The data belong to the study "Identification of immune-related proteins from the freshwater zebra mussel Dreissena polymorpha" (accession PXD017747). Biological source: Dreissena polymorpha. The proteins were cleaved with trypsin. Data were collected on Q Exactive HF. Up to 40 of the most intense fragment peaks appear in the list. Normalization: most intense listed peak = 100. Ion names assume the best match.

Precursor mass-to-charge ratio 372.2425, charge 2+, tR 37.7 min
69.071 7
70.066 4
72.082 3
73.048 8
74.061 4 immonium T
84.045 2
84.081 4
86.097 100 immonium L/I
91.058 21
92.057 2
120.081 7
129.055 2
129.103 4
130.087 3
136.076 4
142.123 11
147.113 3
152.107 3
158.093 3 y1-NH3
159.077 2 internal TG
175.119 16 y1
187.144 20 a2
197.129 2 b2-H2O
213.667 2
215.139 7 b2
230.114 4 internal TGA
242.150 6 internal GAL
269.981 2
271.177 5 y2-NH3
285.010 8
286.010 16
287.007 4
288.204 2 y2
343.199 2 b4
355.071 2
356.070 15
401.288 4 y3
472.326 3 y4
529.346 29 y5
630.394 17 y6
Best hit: ITGALLR
Reliability: 99%
Also possible: none
Modified residues: none
Precursor error: +0.4 ppm
Explained intensity: 63%
Bonds covered: 6 of 6
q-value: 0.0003
Measured neutral mass: 742.470 Da